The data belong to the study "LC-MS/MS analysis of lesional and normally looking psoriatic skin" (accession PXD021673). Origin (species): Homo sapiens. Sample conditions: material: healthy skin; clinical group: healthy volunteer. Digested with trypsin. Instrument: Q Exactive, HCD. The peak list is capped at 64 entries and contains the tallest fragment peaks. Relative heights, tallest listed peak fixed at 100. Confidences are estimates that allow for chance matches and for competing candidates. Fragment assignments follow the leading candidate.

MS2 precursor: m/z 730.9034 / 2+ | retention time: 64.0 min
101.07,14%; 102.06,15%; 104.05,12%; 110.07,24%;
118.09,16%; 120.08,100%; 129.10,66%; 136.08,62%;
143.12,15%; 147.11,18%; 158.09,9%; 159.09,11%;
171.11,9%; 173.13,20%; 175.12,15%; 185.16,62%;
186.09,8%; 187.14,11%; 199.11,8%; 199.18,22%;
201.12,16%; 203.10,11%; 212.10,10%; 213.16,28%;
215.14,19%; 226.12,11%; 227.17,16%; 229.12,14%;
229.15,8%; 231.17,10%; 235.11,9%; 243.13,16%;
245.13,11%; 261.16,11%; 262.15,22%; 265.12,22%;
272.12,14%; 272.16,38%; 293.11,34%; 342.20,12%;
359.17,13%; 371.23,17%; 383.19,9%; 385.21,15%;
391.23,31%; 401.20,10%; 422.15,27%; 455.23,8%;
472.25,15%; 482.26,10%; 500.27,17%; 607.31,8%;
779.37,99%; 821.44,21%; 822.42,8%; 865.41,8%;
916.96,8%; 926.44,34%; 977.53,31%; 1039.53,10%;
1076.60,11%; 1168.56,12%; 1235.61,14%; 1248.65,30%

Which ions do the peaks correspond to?
120.08: imm F; 129.10: y1-H2O; 147.11: y1; 185.16: a2; 213.16: b2; 272.12: internal-VGD; 371.23: internal-GVTI; 385.21: b4; 391.23: y3; 607.31: y5; 821.44: y7; 977.53: y9; 1076.60: y10; 1248.65: y12

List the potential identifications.
LVGDVGVTITDPFK (confident)

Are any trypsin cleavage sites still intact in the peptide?
None present.

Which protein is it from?
Destrin (DSTN, P60981), residues 56 to 69.

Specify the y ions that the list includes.
y1, y3, y5, y7, y9, y10 and y12.